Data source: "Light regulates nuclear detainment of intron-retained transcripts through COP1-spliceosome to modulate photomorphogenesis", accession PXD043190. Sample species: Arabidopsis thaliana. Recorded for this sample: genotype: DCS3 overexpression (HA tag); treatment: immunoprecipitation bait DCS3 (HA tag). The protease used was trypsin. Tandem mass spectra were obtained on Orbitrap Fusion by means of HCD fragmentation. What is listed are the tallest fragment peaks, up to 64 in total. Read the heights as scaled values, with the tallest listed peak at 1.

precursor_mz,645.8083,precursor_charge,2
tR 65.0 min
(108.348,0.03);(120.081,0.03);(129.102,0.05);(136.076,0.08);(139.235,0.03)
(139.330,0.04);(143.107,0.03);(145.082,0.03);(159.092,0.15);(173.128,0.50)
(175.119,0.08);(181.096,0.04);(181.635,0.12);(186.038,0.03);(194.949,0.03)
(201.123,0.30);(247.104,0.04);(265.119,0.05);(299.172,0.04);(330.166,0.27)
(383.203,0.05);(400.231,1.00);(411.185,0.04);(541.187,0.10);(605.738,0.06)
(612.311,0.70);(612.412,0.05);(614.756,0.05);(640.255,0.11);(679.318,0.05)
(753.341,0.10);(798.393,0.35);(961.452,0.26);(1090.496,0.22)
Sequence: SIEYWPDPQR [99%]
Mods: none
Formula: C59H83N15O18
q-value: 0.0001
Measured neutral mass: 1289.602 Da
Peptide ends: one end was not made by the enzyme
Order not fixed by the main ion series: S1-I2, P6-D7, P8-Q9
Peak labels: 175.119 y1 +R, 400.231 y3 +PQ, 612.311 y5 +PD, 798.393 y6 +W, 961.452 y7 +Y, 1090.496 y8 +E, 201.123 b2 +SI, 330.166 b3 +E, 383.203 y3-NH3, 173.128 a2, 136.076 immonium Y, 159.092 immonium W